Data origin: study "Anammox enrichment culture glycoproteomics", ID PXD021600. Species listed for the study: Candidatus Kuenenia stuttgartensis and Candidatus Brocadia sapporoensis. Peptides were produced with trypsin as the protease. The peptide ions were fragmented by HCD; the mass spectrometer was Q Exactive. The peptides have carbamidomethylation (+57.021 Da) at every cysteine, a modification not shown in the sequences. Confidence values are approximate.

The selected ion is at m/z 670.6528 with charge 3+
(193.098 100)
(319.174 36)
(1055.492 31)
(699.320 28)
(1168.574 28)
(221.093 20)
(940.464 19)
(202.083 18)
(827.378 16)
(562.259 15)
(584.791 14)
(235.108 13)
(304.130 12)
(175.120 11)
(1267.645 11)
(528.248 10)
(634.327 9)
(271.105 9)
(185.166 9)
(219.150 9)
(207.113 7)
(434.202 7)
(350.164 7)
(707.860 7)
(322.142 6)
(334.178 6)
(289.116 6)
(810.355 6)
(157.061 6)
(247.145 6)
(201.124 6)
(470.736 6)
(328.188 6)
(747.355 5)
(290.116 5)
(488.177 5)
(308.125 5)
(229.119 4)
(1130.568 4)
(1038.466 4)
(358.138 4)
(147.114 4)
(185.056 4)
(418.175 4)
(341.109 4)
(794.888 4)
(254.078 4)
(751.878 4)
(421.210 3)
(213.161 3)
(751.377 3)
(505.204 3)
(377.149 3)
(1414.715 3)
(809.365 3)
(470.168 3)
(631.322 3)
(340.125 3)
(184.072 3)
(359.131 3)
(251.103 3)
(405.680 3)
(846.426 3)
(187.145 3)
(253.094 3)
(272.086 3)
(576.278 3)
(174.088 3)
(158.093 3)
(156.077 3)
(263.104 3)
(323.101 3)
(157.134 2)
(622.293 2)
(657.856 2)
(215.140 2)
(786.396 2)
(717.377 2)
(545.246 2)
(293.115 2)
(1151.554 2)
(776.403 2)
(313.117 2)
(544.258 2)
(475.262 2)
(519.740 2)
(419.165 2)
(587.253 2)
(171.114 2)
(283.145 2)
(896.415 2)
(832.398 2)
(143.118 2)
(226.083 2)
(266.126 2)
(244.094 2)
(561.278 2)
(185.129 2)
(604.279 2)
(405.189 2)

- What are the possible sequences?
  GYSNSSFVIDLQHQDGSR
How sure: high, 99%
Next best: none

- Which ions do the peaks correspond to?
  158.093 (y1-NH3), 174.088 (internal SN-CO), 175.120 (y1), 184.072 (internal SN-H2O), 185.166 (internal VI-CO), 193.098 (a2), 201.124 (internal ID-CO), 202.083 (internal SN), 207.113 (internal SF-CO), 213.161 (internal VI), 219.150 (internal FV-CO), 221.093 (b2), 229.119 (internal ID), 235.108 (internal SF), 244.094 (internal QD), 247.145 (internal FV), 251.103 (internal YS), 266.126 (internal QH), 271.105 (internal SNS-H2O), 289.116 (internal SNS), 290.116 (b3-H2O), 304.130 (internal SSF-H2O), 308.125 (b3), 319.174 (y3), 322.142 (internal SSF), 328.188 (internal VID), 334.178 (internal SFV), 350.164 (y6 2+), 405.189 (y7-H2O 2+), 405.680 (y7-NH3 2+), 421.210 (internal SSFV), 434.202 (y4), 470.736 (y8 2+), 519.740 (y9-NH3 2+), 528.248 (y9 2+), 562.259 (y5), 576.278 (y10-NH3 2+), 584.791 (y10 2+), 634.327 (y11 2+), 699.320 (y6), 707.860 (y12 2+), 751.377 (y13 2+), 751.878 (y13 2+ isotope), 794.888 (y14 2+), 809.365 (y7-H2O), 810.355 (y7-NH3), 827.378 (y7), 940.464 (y8), 1038.466 (y9-NH3), 1055.492 (y9), 1151.554 (y10-NH3), 1168.574 (y10), 1267.645 (y11), 1414.715 (y12)

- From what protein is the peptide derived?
  S-layer protein (KsCSTR_09970, A0A6G7GLF5, Kuenenia stuttgartiensis), residues 565 to 582.

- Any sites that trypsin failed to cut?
  None.